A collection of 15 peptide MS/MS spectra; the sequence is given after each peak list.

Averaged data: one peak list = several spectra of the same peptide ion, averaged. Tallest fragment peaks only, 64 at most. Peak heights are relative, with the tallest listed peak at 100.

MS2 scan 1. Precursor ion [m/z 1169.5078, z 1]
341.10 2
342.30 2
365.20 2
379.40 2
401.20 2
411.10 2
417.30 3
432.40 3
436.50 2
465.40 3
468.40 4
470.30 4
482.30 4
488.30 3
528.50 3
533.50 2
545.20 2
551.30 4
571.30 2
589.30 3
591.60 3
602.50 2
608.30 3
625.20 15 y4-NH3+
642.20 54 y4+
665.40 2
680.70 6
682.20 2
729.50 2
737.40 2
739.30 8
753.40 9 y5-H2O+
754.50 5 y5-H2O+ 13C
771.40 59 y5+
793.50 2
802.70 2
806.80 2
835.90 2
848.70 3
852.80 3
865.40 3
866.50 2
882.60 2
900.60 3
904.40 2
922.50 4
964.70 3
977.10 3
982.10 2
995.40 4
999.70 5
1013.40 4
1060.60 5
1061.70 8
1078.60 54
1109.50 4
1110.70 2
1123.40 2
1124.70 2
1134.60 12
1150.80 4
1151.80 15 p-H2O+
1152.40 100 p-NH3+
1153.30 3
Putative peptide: GIVEEC[Carbamidomethyl]C[Carbamidomethyl]FR
Conf.: confident, 99%
Monoisotopic mass: 1168.5005 Da; Cleavages seen: 2 of 8; Protein's organism: Homo sapiens

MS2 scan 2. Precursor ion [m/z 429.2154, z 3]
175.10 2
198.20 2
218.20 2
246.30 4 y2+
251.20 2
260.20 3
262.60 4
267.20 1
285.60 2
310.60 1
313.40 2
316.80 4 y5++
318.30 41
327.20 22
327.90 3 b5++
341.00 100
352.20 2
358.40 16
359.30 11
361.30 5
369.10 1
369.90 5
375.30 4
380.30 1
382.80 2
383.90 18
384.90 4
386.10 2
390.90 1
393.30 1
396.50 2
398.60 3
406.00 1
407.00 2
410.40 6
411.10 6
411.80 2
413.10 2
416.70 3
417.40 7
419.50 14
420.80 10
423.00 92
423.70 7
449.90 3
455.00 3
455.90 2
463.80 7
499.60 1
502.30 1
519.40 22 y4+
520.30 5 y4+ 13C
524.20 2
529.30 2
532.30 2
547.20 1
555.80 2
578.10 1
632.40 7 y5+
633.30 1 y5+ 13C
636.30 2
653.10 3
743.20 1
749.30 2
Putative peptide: Q[Gln->pyro-Glu]RQEELC[Carbamidomethyl]LAR
Conf.: confident, 99%
Monoisotopic mass: 1284.6245 Da; Cleavages seen: 3 of 9; Protein's organism: Homo sapiens

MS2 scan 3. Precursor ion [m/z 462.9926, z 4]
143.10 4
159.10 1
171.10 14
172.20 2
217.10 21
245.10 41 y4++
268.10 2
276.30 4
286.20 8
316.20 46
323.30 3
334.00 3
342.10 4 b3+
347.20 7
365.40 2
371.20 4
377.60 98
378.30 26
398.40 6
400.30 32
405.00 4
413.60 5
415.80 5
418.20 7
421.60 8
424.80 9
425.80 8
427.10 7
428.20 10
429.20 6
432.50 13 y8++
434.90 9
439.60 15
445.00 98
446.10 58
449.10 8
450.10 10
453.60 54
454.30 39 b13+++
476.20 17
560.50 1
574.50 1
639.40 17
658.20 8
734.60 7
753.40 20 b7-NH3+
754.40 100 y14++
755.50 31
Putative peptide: LDLSNVQSKCGSKDNIK
Conf.: fairly confident, 90%
Monoisotopic mass: 1847.9411 Da; Cleavages seen: 3 of 16; Protein's organism: Homo sapiens

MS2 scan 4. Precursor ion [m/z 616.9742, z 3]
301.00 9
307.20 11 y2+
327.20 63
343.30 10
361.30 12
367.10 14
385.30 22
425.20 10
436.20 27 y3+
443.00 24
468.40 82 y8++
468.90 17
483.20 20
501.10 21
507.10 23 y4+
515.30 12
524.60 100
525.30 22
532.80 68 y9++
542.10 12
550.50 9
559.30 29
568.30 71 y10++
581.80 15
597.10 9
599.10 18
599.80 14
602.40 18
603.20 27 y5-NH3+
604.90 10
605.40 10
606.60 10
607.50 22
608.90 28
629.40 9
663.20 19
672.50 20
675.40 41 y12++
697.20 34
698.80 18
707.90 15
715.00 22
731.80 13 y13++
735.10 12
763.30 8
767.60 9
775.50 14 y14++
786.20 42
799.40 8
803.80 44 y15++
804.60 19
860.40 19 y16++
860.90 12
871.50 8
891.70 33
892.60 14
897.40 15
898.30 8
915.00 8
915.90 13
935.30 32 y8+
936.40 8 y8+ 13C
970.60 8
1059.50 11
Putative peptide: [Acetyl]-SLGSLTIAEPAM[Oxidation]IAEC[Carbamidomethyl]K
Conf.: confident, 99%
Monoisotopic mass: 1847.9009 Da; Cleavages seen: 11 of 16; Protein's organism: Homo sapiens

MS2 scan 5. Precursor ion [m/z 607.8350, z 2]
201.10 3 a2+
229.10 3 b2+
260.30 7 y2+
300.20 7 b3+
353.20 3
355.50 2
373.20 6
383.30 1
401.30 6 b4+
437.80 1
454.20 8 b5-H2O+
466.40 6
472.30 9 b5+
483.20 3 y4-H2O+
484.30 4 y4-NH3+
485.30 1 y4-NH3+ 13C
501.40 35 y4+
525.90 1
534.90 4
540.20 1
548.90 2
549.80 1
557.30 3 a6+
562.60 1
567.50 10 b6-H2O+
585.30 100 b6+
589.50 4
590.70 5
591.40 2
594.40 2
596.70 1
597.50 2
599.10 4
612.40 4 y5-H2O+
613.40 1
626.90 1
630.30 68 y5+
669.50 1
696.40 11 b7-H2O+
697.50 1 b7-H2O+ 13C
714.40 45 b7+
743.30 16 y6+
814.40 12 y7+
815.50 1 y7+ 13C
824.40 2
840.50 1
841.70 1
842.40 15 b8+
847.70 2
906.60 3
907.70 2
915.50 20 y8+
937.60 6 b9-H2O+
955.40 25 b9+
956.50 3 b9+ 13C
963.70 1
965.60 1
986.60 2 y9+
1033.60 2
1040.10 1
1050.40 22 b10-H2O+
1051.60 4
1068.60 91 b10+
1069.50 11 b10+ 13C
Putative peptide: DLATALEQLLQ
Conf.: confident, 99%
Monoisotopic mass: 1213.6554 Da; Cleavages seen: 9 of 10; Protein's organism: Homo sapiens

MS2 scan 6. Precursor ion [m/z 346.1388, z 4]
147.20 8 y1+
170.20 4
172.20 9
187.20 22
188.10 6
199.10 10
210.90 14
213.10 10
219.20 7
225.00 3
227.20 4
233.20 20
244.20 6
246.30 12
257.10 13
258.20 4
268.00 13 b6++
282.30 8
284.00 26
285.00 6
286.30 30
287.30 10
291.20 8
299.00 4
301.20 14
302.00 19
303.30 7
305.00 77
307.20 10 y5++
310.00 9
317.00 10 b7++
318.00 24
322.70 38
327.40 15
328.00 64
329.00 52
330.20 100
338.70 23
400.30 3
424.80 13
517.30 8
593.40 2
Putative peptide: CCAAADPHECYAK
Conf.: fairly confident, 90%
Monoisotopic mass: 1380.5261 Da; Cleavages seen: 4 of 12; Protein's organism: Homo sapiens

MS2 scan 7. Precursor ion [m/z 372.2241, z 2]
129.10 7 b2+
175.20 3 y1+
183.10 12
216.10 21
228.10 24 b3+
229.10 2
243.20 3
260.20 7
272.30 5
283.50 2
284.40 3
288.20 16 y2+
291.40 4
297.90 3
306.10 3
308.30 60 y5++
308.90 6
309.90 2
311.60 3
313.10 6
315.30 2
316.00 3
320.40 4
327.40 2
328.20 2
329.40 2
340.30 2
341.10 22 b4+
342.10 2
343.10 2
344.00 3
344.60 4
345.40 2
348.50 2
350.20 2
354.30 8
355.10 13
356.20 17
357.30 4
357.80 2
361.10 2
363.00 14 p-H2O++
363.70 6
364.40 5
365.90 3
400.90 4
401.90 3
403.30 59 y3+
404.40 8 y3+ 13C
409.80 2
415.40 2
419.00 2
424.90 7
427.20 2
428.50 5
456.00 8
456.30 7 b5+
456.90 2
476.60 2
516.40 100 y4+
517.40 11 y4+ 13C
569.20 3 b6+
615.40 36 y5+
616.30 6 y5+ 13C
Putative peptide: GAVLDIR
Conf.: confident, 99%
Monoisotopic mass: 742.4337 Da; Cleavages seen: 5 of 6

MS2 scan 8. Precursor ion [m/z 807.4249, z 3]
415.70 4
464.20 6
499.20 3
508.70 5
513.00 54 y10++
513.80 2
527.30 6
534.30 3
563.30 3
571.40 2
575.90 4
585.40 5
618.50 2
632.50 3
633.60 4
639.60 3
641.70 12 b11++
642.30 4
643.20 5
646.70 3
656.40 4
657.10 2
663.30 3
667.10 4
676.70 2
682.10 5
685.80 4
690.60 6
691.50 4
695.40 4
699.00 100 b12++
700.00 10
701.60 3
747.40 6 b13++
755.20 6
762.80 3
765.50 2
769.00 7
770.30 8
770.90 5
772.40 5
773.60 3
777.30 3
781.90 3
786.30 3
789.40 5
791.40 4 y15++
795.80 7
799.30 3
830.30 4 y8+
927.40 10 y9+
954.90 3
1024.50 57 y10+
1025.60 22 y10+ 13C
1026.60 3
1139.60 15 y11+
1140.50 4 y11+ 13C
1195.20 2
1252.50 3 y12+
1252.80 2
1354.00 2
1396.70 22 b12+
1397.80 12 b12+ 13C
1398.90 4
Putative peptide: RIQKELADITLDPPPNC[Carbamidomethyl]SAGPK
Conf.: fairly confident, 90%
Monoisotopic mass: 2419.2529 Da; Cleavages seen: 6 of 21; Protein's organism: Homo sapiens

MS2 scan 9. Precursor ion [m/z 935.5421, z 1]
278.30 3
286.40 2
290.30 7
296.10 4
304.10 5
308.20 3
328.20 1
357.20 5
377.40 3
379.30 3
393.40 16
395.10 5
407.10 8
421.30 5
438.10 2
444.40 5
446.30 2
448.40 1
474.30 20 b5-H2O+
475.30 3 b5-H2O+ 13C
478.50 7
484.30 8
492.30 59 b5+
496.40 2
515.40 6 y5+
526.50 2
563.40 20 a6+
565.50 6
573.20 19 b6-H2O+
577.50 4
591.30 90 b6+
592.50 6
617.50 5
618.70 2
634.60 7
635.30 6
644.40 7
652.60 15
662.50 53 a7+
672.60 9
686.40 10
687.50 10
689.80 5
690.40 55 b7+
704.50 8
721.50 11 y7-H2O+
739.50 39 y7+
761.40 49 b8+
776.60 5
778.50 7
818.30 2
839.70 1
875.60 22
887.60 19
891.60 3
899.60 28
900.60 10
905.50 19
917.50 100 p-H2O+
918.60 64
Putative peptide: VPSHAVVAR
Conf.: confident, 99%
Monoisotopic mass: 934.5348 Da; Cleavages seen: 6 of 8; Protein's organism: Homo sapiens

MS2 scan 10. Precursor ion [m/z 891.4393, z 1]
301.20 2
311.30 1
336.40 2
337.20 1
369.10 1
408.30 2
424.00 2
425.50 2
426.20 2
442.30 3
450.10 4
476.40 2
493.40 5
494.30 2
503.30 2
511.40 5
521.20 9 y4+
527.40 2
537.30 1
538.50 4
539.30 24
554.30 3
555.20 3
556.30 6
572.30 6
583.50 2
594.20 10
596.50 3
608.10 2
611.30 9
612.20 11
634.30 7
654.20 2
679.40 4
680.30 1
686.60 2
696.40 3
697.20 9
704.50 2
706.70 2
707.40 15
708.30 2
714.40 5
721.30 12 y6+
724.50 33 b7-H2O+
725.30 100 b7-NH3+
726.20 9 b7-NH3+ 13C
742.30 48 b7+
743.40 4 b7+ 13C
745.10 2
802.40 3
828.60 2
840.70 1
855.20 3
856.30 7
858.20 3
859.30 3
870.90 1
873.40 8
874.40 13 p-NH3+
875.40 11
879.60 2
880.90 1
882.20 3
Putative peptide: GISLANWM
Conf.: confident, 99%
Monoisotopic mass: 890.4320 Da; Cleavages seen: 3 of 7; Protein's organism: Homo sapiens

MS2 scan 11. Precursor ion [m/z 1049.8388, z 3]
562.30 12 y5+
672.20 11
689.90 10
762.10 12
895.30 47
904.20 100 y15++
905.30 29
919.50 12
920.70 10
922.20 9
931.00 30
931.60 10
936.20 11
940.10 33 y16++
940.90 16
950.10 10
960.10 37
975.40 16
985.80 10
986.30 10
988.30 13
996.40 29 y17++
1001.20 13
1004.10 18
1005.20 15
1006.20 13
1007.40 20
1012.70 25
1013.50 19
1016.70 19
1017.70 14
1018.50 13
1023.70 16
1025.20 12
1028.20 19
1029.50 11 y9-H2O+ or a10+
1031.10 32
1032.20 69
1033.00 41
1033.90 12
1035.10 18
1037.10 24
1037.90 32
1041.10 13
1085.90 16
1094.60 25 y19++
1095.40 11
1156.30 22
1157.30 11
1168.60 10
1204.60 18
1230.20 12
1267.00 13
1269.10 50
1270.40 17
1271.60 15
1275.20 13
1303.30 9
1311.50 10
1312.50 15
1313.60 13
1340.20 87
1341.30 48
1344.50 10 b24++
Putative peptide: E[Glu->pyro-Glu]LDALGHELPVLAPQWEGYDELQTDGNR
Conf.: fairly confident, 90%
Monoisotopic mass: 3146.4945 Da; Cleavages seen: 6 of 27; Protein's organism: Homo sapiens

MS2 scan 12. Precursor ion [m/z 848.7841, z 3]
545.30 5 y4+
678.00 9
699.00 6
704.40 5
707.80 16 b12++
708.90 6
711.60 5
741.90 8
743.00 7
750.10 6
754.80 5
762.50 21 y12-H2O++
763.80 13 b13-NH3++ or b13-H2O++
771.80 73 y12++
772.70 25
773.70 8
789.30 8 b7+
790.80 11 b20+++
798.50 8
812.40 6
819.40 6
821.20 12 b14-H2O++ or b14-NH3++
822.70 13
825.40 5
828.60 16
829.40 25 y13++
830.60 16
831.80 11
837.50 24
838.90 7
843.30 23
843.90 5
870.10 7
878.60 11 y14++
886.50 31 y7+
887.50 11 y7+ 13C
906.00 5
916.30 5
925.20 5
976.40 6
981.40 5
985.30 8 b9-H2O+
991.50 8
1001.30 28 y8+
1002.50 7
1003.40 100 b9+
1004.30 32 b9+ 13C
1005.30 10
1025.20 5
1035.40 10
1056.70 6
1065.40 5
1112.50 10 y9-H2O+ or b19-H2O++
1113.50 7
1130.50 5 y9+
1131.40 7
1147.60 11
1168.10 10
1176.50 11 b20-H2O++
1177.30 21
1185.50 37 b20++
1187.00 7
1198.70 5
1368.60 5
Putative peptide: SVTSREEVDVRREDLVEEIKR
Conf.: confident, 99%
Monoisotopic mass: 2543.3303 Da; Cleavages seen: 8 of 20; Protein's organism: Homo sapiens

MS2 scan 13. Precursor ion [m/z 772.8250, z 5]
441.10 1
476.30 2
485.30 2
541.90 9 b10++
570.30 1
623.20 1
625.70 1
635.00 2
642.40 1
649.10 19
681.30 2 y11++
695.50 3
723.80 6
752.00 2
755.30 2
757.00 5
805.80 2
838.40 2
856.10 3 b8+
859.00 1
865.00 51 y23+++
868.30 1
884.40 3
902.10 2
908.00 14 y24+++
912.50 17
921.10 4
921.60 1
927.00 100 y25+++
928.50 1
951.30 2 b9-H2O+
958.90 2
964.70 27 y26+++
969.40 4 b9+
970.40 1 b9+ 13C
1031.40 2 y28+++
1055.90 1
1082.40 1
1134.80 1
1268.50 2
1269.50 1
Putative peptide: TILLSIQSLLGEPNIDSPLNTHAAELWKNPTAFKK
Conf.: fairly confident, 90%
Monoisotopic mass: 3859.0884 Da; Cleavages seen: 7 of 34; Protein's organism: Homo sapiens

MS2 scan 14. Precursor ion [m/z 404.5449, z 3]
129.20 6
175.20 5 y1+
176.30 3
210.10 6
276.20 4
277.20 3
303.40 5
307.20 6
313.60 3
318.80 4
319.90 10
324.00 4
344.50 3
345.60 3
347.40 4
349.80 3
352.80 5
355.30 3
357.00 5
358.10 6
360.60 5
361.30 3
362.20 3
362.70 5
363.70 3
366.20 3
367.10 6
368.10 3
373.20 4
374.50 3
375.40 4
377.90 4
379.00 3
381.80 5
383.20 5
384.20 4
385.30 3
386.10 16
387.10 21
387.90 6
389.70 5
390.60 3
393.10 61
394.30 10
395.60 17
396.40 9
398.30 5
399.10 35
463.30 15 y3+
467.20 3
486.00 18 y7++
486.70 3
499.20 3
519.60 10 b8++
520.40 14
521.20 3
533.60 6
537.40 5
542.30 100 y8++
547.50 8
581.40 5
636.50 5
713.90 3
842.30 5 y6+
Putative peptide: KLKESYC[Carbamidomethyl]QR
Conf.: confident, 99%
Monoisotopic mass: 1210.6128 Da; Cleavages seen: 5 of 8; Protein's organism: Homo sapiens

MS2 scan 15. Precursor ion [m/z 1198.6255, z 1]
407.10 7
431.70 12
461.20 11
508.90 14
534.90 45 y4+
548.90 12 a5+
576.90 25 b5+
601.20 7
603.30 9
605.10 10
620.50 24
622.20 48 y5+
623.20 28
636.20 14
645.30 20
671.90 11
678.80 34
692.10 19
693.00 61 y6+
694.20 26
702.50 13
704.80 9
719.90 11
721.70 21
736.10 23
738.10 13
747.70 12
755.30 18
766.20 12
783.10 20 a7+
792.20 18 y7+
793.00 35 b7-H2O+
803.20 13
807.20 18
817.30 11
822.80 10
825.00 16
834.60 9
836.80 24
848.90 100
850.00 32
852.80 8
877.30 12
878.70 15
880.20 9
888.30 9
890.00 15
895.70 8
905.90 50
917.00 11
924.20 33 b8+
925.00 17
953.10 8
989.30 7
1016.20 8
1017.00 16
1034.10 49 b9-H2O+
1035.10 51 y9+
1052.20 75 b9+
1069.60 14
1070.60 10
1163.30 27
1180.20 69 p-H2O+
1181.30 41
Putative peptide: YWGVASFLQK
Conf.: confident, 98%
Monoisotopic mass: 1197.6182 Da; Cleavages seen: 7 of 9; Protein's organism: Homo sapiens

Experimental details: Sample origin: Homo sapiens. The method of fragmentation was CID. Fragment masses are of low resolution, good to about 0.5 m/z.